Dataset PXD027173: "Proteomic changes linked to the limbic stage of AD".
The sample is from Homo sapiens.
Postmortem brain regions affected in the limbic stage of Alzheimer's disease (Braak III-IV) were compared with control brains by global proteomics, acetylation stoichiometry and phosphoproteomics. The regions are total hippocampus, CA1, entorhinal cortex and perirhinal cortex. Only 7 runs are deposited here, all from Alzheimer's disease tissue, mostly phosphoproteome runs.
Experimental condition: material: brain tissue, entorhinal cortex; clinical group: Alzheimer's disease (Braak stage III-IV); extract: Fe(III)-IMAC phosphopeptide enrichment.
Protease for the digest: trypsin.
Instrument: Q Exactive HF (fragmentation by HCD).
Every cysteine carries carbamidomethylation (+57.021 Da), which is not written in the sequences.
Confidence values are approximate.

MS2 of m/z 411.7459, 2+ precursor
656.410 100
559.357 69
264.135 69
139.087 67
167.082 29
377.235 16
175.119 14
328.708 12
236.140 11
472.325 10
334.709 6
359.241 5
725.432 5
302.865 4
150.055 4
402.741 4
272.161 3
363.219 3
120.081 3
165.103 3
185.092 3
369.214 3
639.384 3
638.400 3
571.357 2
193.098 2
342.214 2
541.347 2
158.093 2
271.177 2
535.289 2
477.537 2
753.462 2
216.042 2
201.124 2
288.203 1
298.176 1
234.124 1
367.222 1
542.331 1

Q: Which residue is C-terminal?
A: Arginine, i.e. R.

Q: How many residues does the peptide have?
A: It contains 8 residues.

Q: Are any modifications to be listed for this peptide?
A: Yes, report dehydration on S1.

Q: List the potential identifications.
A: S[-18.0106]PPSLALR
Match probability: 0.90

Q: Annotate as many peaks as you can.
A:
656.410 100 y6
559.357 69 y5
264.135 69 b3
139.087 67 a2
167.082 29 b2
377.235 16 y7²⁺
175.119 14 y1
328.708 12 y6²⁺
236.140 11 a3
472.325 10 y4
334.709 6 ?
359.241 5 y3
725.432 5 ?
302.865 4 ?
150.055 4 ?
402.741 4 parent-H2O²⁺
272.161 3 internal SLA
363.219 3 ?
120.081 3 ?
165.103 3 ?
185.092 3 internal PS
369.214 3 internal PSLA
639.384 3 y6-NH3
638.400 3 y6-H2O
571.357 2 ?
193.098 2 ?
342.214 2 y3-NH3
541.347 2 y5-H2O
158.093 2 y1-NH3
271.177 2 y2-NH3
535.289 2 b6
477.537 2 ?
753.462 2 y7
216.042 2 ?
201.124 2 internal SL
288.203 1 y2
298.176 1 internal PSL
234.124 1 ?
367.222 1 ?
542.331 1 y5-NH3